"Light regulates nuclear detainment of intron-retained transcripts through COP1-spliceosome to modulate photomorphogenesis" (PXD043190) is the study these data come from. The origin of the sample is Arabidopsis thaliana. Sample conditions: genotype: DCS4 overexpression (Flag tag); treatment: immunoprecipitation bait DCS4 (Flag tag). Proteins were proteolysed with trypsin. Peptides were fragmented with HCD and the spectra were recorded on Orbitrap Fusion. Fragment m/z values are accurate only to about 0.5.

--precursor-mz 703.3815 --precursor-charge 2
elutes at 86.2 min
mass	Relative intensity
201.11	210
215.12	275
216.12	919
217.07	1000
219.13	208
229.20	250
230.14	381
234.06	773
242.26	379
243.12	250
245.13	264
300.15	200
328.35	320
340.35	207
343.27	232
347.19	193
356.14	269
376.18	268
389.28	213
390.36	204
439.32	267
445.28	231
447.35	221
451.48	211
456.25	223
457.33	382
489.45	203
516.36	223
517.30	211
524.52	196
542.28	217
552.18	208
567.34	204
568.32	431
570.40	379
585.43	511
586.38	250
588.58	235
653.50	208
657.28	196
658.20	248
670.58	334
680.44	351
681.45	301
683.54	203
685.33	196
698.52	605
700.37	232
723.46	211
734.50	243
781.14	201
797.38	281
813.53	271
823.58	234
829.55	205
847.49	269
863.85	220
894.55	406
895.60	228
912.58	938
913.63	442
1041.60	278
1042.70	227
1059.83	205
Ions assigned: 234.06 -> y2+ +QS | 347.19 -> y3+ +I | 230.14 -> b2+ +QT | 343.27 -> b3+ +L | 456.25 -> b4+ +L | 585.43 -> b5+ +E | 698.52 -> b6+ +L | 797.38 -> b7+ +V | 912.58 -> b8+ +D | 439.32 -> b4-NH3+ | 567.34 -> b5-H2O+ | 568.32 -> b5-NH3+ | 680.44 -> b6-H2O+ | 894.55 -> b8-H2O+ | 1041.60 -> b9-H2O+ | 586.38 -> b5+ 13C | 895.60 -> b8-H2O+ 13C | 913.63 -> b8+ 13C | 1042.70 -> b9-H2O+ 13C
Top candidate: QTLLELVDFIQS (prob. 99%)
Modifications: none; Formula: C64H104N14O21; Monoisotopic mass: 1404.7500 Da; Precursor mass error: -1.1 ppm; Bond coverage: 9 of 11; Termini: one end was not made by the enzyme; Residues whose order the peaks leave open: Q1-T2, Q11-S12